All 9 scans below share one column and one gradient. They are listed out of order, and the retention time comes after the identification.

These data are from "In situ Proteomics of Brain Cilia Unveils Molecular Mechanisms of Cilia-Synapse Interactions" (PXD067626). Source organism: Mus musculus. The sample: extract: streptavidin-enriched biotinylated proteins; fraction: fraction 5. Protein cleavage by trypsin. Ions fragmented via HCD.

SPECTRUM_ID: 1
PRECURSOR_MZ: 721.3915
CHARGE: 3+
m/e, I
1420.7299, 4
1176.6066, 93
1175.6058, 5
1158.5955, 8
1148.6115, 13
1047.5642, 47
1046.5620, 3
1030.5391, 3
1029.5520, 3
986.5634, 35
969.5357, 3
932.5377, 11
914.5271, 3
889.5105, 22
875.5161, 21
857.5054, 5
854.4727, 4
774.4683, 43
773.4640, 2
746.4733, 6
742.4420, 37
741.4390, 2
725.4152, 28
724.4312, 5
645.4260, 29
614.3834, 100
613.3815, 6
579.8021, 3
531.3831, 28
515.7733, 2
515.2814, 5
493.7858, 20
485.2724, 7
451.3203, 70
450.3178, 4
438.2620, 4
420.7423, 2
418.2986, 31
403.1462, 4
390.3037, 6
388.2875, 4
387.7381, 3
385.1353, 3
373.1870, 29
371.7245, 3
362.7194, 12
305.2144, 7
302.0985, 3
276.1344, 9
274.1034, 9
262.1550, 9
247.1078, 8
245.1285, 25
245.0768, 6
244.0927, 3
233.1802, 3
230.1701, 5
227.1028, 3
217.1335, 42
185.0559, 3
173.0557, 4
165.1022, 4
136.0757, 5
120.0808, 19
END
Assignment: (+304.21)-LLNETGDEPFQYK(+304.21), very strong, 99%
Peak labels:
614.38 y2
1176.61 b8
451.32 y1
1047.56 b7
774.47 b4
217.13 internal PF-CO
742.44 y3
986.56 y5
418.30 b1
645.43 b3
373.19 internal PFQ
725.42 y3-NH3
531.38 b2
245.13 internal PF
889.51 y4
875.52 b5
493.79 y5 2+
120.08 imm. F
1148.61 a8
932.54 b6
274.10 internal TGD
276.13 internal FQ
1158.60 b8-H2O
305.21 intact tag
485.27 y5-NH3 2+
245.08 internal DE
390.30 a1
746.47 a4
857.51 b5-H2O
136.08 imm. Y
724.43 y3-H2O
1420.73 b10
403.15 internal ETGD
173.06 internal GD
244.09 internal NE
914.53 b6-H2O
302.10 internal GDE
969.54 y5-NH3
1030.54 b7-NH3
371.72 y3 2+
1029.55 b7-H2O
227.10 internal EP
Retention time: 70.8 min

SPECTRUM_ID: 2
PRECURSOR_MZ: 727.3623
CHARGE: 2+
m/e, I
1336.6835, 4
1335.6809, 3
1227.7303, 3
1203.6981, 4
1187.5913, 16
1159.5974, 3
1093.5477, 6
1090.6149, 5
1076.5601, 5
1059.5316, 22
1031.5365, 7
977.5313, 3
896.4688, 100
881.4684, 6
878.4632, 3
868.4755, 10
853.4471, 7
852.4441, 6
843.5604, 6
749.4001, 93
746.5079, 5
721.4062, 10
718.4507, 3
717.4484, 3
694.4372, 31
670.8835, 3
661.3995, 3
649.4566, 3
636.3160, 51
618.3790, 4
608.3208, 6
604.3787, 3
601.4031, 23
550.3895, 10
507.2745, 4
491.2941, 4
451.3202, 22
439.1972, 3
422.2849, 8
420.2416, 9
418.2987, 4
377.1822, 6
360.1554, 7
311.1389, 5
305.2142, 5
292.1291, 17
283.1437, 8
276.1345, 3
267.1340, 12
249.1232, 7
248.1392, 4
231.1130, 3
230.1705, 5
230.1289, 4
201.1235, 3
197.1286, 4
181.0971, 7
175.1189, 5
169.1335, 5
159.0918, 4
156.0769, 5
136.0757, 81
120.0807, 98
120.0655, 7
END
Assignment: (+304.21)-DSEIFYQFT, very strong, 99%
Peak labels:
896.47 b5
120.08 imm. F
749.40 b4
136.08 imm. Y
636.32 b3
1059.53 b6
292.13 internal YQ
1187.59 b7
267.13 y2
868.48 a5
721.41 a4
420.24 b1
283.14 internal FY-CO
249.12 y2-H2O
120.07 y1
1031.54 a6
377.18 y3-H2O
608.32 a3
305.21 intact tag
311.14 internal FY
248.14 internal QF-CO
507.27 b2
878.46 b5-H2O
439.20 internal FYQ
276.13 internal QF
1159.60 a7
Retention time: 74.6 min

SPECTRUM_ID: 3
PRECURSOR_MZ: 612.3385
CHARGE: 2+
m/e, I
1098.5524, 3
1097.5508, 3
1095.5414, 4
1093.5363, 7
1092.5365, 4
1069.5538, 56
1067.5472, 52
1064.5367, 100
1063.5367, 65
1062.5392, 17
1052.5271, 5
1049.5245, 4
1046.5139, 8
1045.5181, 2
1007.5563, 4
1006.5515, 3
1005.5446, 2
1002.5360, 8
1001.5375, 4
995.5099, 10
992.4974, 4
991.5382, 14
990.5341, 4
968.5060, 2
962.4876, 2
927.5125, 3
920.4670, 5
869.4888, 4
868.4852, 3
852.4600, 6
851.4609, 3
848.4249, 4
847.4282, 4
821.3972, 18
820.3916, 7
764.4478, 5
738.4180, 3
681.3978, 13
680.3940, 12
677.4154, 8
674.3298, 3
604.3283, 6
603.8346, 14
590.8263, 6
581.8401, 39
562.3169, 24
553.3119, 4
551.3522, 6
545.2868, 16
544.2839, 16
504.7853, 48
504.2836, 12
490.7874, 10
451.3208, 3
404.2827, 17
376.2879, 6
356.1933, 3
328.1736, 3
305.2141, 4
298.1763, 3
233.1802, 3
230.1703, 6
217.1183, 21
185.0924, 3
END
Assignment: (+304.21)-VFEGNRPT, strong, 95%
Peak labels:
217.12 y2
404.28 b1
544.28 y5
504.28 b6 2+
680.39 b3
820.39 y7
551.35 b2
376.29 a1
1007.56 b6
305.21 intact tag
990.53 b6-NH3
356.19 y3-NH3
851.46 b5
Retention time: 24.7 min

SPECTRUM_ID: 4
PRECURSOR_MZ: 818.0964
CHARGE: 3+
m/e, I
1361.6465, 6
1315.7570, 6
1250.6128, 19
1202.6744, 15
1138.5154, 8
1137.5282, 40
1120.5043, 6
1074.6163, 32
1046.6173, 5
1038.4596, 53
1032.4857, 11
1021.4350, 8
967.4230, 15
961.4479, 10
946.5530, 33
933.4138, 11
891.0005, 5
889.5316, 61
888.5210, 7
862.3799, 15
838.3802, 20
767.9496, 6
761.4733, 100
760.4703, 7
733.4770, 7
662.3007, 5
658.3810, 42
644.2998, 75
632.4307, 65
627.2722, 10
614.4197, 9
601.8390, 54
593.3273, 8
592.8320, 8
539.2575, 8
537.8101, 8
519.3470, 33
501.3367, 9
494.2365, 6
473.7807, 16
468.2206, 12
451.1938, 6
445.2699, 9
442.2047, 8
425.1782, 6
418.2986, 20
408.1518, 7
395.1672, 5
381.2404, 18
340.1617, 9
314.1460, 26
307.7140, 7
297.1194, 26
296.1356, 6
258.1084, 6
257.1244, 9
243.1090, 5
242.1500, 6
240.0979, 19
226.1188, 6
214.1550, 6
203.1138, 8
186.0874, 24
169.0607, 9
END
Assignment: (+304.21)-LTLEQGQQLVAEGHPGANQAS, very strong, 99%
Peak labels:
761.47 b4
644.30 y7
632.43 b3
889.53 b5
1038.46 y11
1137.53 y12
519.35 b2
946.55 b6
1074.62 b7
314.15 internal QGQ
186.09 internal QG
418.30 b1
838.38 y9
240.10 internal EQ-H2O
1250.61 y13
967.42 y10
1202.67 b8
468.22 internal PGANQ
627.27 y7-NH3
340.16 internal PGAN
257.12 internal QQ
501.34 b2-H2O
614.42 b3-H2O
539.26 internal PGANQA
1021.44 y11-NH3
442.20 internal QGQQ
733.48 a4
242.15 internal QL
1120.50 y12-NH3
1315.76 b9
1361.65 y14-NH3
214.16 internal QL-CO
226.12 internal PGA
258.11 internal EQ
395.17 internal AEGH
243.11 internal NQ
1046.62 a7
Retention time: 60.1 min

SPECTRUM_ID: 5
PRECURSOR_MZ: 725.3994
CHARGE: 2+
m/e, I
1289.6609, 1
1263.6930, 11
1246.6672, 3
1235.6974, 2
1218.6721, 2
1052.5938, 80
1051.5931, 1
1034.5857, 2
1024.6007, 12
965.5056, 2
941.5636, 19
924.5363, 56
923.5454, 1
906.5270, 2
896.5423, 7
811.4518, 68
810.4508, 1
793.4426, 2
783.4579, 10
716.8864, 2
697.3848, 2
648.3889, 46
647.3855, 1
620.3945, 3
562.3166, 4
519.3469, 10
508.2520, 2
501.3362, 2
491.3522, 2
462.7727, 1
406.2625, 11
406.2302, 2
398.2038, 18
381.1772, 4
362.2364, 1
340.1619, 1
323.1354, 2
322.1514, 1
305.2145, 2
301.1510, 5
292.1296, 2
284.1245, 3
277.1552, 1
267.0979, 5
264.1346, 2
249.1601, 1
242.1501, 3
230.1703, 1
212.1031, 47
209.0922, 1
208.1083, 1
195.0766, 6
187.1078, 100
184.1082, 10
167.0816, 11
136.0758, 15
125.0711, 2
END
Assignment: (+304.21)-TIEYLQPNPA, very strong, 99%
Peak labels:
187.11 y2
1052.59 b6
811.45 b4
924.54 b5
212.10 internal PN
648.39 b3
398.20 y4
136.08 imm. Y
1024.60 a6
1263.69 b8
406.26 b1
519.35 b2
184.11 internal PN-CO
783.46 a4
896.54 a5
301.15 y3
381.18 y4-NH3
284.12 y3-NH3
620.39 a3
242.15 internal LQ
1246.67 b8-NH3
716.89 precursor-NH3 2+
1034.59 b6-H2O
793.44 b4-H2O
906.53 b5-H2O
501.34 b2-H2O
491.35 a2
305.21 intact tag
1235.70 a8
340.16 internal QPN
249.16 internal YL-CO
277.16 internal YL
Retention time: 57.0 min

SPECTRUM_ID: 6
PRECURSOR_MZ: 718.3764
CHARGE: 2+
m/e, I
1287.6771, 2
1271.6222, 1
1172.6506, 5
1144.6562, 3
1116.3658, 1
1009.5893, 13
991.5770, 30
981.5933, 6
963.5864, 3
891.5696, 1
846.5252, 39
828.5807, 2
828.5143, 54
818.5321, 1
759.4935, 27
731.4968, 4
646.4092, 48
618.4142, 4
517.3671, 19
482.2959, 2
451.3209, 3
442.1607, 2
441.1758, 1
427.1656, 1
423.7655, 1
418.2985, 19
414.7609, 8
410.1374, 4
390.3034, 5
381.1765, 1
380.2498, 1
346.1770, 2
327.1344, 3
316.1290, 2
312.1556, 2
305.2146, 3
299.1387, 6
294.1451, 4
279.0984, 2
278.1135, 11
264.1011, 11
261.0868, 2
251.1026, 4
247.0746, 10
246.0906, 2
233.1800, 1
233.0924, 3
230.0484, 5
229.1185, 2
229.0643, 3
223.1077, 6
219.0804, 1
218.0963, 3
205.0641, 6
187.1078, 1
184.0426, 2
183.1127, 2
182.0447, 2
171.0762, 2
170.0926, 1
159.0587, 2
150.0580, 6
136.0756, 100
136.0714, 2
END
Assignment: (+304.21)-IVEISYYNM, very strong, 99%
Peak labels:
136.08 imm. Y
828.51 b5-H2O
646.41 b3
846.53 b5
991.58 b6-H2O
759.49 b4
418.30 b1
517.37 b2
1009.59 b6
264.10 y2
278.11 internal YN
247.07 y2-NH3
150.06 y1
299.14 internal YY-CO
223.11 internal SY-CO
981.59 a6
1172.65 b7
390.30 a1
731.50 a4
251.10 internal SY
410.14 y3-NH3
618.41 a3
233.09 internal SY-H2O
305.21 intact tag
1144.66 a7
327.13 internal YY
229.12 internal VE
246.09 y2-H2O
818.53 a5
427.17 y3
441.18 internal YYN
Retention time: 75.5 min

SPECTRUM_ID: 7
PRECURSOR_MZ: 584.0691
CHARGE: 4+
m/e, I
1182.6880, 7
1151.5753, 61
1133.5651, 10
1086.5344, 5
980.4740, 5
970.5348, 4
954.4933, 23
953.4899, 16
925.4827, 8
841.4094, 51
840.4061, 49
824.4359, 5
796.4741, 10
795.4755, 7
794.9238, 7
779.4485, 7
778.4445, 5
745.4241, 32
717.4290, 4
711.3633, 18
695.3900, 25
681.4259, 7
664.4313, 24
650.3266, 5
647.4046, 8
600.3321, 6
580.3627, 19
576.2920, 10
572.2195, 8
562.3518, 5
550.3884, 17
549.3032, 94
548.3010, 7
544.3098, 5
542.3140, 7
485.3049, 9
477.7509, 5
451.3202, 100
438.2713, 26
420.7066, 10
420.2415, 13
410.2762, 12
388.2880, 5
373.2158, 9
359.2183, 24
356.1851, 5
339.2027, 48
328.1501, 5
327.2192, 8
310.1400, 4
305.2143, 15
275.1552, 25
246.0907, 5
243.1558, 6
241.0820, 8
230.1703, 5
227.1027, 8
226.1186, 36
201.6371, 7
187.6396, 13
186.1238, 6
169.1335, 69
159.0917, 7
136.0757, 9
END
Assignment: (+304.21)-PM(+15.99)PVPQLVPETEDEK(+304.21), very strong, 98%
Peak labels:
451.32 y1
549.30 b2
1151.58 y7
339.20 internal PQL
745.42 b4
438.27 internal VPQL
695.39 y3
580.36 y2
305.21 intact tag
1133.57 y7-H2O
576.29 y7 2+
485.30 b2-CH4SO
925.48 y5
572.22 internal PETED
794.92 y11 2+
1182.69 b8
681.43 b4-CH4SO
562.35 y2-H2O
824.44 y4
328.15 internal PET
717.43 a4
970.53 b6
310.14 internal PET-H2O
Retention time: 63.6 min

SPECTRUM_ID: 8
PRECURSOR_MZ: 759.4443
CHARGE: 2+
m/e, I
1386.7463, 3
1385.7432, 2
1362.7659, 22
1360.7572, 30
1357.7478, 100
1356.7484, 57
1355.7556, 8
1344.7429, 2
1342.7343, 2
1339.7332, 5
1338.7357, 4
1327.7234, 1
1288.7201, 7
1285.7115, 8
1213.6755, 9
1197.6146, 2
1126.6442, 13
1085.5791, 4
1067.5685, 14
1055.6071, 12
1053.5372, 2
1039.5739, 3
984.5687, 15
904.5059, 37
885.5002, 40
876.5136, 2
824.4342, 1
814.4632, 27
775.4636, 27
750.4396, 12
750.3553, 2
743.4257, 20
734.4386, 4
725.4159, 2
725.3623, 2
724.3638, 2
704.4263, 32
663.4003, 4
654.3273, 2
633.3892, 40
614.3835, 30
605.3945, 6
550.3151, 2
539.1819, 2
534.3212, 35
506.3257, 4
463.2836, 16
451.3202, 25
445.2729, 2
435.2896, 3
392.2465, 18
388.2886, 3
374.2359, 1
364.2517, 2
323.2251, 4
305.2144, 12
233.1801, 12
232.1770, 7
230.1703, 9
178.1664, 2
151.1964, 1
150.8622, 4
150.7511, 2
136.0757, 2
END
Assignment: (+304.21)-SAAVAAEYK(+304.21), very strong, 99%
Peak labels:
885.50 y5
633.39 b4
904.51 b7
534.32 b3
704.43 b5
614.38 y2
775.46 b6
814.46 y4
451.32 y1
743.43 y3
392.25 b1
463.28 b2
984.57 y6
1067.57 b8
1126.64 y8
750.44 precursor-H2O 2+
305.21 intact tag
1055.61 y7
605.39 a4
506.33 a3
435.29 a2
1039.57 a8
364.25 a1
725.42 y3-H2O
876.51 a7
136.08 imm. Y
445.27 b2-H2O
Retention time: 34.8 min

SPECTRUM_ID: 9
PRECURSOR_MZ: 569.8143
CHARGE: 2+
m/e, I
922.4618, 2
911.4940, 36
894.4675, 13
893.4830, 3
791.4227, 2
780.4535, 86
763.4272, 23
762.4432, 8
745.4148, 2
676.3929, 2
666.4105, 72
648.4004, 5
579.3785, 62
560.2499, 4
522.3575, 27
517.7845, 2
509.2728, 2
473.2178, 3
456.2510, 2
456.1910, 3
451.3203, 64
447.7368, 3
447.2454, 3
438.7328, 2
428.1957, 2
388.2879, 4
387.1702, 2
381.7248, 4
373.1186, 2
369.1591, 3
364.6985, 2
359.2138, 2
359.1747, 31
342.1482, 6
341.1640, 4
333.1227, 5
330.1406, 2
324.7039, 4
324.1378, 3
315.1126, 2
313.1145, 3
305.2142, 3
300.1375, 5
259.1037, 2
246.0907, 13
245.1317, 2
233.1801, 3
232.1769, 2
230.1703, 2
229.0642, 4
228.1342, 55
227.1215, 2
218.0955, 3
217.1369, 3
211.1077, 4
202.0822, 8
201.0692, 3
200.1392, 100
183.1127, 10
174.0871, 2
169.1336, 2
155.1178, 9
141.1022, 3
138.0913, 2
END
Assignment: NLMNSGAK(+304.21), very strong, 99%
Peak labels:
200.14 a2
780.45 y5
666.41 y4
451.32 y1
579.38 y3
228.13 b2
911.49 y6
359.17 b3
522.36 y2
763.43 y5-NH3
246.09 internal MN
894.47 y6-NH3
202.08 internal NS
762.44 y5-H2O
342.15 b3-NH3
333.12 internal MNS
648.40 y4-H2O
341.16 b3-H2O
381.72 y5-H2O 2+
560.25 b5
324.70 y4-H2O 2+
211.11 b2-NH3
305.21 intact tag
217.14 internal LM-CO
447.25 y6-H2O 2+
893.48 y6-H2O
473.22 b4
456.19 b4-NH3
447.74 y6-NH3 2+
218.10 internal MN-CO
259.10 internal NSG
315.11 internal MNS-H2O
456.25 y6 2+
330.14 internal NSGA
245.13 internal LM
174.09 internal NS-CO
Retention time: 17.5 min